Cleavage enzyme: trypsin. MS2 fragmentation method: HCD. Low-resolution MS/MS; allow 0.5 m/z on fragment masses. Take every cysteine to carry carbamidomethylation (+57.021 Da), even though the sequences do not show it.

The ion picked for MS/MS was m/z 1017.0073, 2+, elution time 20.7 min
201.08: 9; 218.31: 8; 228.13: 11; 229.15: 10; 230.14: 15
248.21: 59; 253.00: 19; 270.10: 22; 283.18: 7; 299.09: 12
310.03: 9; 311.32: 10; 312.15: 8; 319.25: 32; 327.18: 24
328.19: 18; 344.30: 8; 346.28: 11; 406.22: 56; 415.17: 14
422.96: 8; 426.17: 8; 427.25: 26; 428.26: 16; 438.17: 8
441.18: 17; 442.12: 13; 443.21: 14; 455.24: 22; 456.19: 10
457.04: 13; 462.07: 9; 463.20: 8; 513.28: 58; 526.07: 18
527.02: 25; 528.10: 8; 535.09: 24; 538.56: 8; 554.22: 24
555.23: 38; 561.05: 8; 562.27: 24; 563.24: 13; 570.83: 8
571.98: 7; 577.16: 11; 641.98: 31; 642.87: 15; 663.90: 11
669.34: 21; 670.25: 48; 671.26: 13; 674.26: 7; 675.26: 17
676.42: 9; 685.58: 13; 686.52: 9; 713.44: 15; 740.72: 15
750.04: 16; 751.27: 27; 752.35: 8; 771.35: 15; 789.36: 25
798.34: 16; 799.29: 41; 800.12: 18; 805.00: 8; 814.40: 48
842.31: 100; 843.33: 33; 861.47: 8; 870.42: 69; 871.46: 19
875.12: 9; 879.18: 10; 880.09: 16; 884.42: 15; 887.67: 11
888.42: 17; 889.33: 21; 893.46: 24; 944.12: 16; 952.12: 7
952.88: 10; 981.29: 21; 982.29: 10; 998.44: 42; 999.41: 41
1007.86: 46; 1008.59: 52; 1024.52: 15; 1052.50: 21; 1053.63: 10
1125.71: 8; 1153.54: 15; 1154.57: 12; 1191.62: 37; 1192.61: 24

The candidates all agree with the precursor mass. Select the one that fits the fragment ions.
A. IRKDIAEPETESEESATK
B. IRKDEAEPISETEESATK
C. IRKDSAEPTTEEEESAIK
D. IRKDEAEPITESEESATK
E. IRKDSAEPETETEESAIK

Result: D, IRKDEAEPITESEESATK. The matched b and y ions number 20 for A, 19 for B, 9 for C, 23 for D and 8 for E.

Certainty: 99%
Marked peaks: y2-H2O (230.14), y2 (248.21), b2-NH3 (253.00), b2 (270.10), y3 (319.25), y4 (406.22), b4 (513.28), y5 (535.09), b11²⁺ or b5 (641.98), b6 (713.44), y7 (751.27), y7 isotope (752.35), b14²⁺ or a7 (814.40), b7 (842.31), b7 isotope (843.33), y9 (981.29), y9 isotope (982.29), parent-H2O²⁺ (1007.86), b9 (1052.50), b9 isotope (1053.63), b10 (1153.54), b10 isotope (1154.57), y11 (1191.62), y11 isotope (1192.61)